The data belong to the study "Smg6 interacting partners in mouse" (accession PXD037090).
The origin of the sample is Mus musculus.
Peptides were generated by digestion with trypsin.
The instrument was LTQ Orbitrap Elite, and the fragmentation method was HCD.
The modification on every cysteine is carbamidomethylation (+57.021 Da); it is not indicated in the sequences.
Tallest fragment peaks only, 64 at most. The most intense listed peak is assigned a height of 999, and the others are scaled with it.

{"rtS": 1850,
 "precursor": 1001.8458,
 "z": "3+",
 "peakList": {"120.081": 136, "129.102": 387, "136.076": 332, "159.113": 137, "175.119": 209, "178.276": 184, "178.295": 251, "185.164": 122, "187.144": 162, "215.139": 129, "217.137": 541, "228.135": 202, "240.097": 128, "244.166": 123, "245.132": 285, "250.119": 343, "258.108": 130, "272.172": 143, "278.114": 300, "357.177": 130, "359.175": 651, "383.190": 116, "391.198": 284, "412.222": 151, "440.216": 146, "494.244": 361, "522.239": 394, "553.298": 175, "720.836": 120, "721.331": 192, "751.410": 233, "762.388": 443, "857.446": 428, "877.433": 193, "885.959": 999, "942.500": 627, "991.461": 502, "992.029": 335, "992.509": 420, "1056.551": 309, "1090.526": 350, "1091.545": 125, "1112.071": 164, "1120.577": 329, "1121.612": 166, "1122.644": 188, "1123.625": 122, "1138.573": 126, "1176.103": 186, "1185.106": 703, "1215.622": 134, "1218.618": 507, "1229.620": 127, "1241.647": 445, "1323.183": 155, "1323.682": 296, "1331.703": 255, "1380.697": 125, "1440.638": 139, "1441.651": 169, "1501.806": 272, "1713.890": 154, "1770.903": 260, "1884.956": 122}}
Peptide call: MLNYIEQEVIGPDGLIKVNDFTQNPR (almost certain)
Formula: C133H211N35O42S | Monoisotopic mass: 3002.5172 Da | Mass error: -0.5 ppm | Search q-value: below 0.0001 | From protein: Ropporin-1 (Ropn1, Q9ESG2) | Species: Mus musculus | Precursor neutral mass: 3002.516 Da
Fragment ions: 175.12 (y1) | 272.17 (y2) | 762.39 (y6) | 991.46 (y8) | 1090.53 (y9) | 1218.62 (y10) | 1331.70 (y11) | 1501.81 (y13) | 751.41 (y13^2) | 1713.89 (y15) | 857.45 (y15^2) | 1770.90 (y16) | 885.96 (y16^2) | 942.50 (y17^2) | 992.03 (y18^2) | 1056.55 (y19^2) | 1120.58 (y20^2) | 1185.11 (y21^2) | 1241.65 (y22^2) | 1323.18 (y23^2) | 245.13 (b2) | 359.18 (b3) | 522.24 (b4) | 1112.07 (y20-NH3^2) | 1176.10 (y21-H2O^2) | 1215.62 (b10-H2O) | 217.14 (a2) | 494.24 (a4) | 228.14 (int LN) | 240.10 (int EQ-H2O) | 250.12 (int NY-CO) | 258.11 (int EQ) | 278.11 (int NY) | 357.18 (int QEV) | 383.19 (int IGPD) | 391.20 (int LNY) | 120.08 (imm. F) | 136.08 (imm. Y) | 1323.68 (y23^2 M+1)